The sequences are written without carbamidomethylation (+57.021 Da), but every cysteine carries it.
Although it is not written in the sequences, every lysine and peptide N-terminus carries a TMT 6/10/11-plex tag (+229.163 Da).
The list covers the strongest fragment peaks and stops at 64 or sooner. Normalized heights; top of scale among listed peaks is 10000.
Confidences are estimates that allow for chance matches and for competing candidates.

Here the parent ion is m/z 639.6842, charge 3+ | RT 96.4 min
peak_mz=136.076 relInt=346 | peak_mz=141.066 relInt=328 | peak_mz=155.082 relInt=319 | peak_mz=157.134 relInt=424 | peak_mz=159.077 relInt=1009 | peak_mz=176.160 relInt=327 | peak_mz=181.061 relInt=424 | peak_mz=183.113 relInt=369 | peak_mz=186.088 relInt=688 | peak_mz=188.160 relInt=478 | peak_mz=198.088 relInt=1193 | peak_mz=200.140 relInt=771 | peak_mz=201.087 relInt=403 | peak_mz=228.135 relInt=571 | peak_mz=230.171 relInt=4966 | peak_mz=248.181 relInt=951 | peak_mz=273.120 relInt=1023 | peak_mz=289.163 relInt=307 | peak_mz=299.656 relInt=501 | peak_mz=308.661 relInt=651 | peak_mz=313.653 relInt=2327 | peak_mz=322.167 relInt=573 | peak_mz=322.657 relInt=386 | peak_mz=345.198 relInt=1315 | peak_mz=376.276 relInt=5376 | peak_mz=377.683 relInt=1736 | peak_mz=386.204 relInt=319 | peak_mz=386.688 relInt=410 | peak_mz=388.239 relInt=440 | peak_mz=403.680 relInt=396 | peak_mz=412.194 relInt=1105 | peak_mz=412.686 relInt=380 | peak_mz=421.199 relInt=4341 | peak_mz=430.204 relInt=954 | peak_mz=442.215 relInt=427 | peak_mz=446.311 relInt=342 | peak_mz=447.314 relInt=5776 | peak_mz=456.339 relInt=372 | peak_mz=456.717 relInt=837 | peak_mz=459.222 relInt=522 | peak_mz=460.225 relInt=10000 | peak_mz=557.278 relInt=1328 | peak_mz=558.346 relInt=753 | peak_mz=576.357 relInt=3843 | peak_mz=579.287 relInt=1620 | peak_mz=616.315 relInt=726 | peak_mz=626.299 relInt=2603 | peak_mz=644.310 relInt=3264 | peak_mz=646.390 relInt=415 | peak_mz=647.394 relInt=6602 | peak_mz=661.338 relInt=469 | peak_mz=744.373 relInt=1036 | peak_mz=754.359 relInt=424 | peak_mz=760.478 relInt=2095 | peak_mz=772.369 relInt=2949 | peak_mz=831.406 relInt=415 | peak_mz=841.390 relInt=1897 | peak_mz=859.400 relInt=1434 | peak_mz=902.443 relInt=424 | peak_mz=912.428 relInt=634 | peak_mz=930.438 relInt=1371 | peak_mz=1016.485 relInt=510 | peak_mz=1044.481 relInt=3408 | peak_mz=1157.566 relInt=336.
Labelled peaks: y1 +K at 376.276; y2 +A at 447.314; y3 +E at 576.357; y4 +A at 647.394; y5 +L at 760.478; b1 +D at 345.198; b2 +D at 460.225; b3 +P at 557.278; b4 +S at 644.310; b5 +Q at 772.369; b6 +S at 859.400; b7 +A at 930.438; b8 +N at 1044.481; b9 +L at 1157.566; y3-H2O at 558.346; b2-H2O at 442.215; b4-H2O at 626.299; b5-H2O at 754.359; b6-H2O at 841.390; b7-H2O at 912.428; a4 at 616.315; a5 at 744.373; a6 at 831.406; a7 at 902.443; a8 at 1016.485; SA-H2O internal at 141.066; SA internal at 159.077; AN internal at 186.088; NL-CO internal at 200.140; AE internal at 201.087; NL internal at 228.135; SAN internal at 273.120; SANL internal at 386.204; whole tag at 230.171
Plausible peptides:
* DDPSQSANLLAEAK 0.99
Modified residues: only the fixed ones
Calculated monoisotopic mass: 1916.0257 Da
Precursor mass error: +2.7 ppm
Backbone bonds with an ion: 13 of 13
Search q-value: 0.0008
Protein's organism: Staphylococcus aureus
Precursor neutral mass: 1916.031 Da

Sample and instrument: Sample source (organism): Mus musculus. The study asks which phosphorylation sites in mouse cortical neurons depend on the kinase SLK. Cultured neurons were transduced with control or shRNA against Slk lentivirus (5 replicates each), TMT10plex-labelled, combined, phospho-enriched and fractionated, so each run holds all conditions mixed. The sample: material: cultured cortical neurons; time: 14-15 days in vitro; medium: Basal Medium Eagle with B-27, FBS, glucose, L-glutamine; extract: phosphopeptide enrichment; mixed conditions: control vector (channels 126-128C) and Slk knockdown shRNA (channels 129N-131). Protease: trypsin. Instrument = Q Exactive; fragmentation = HCD.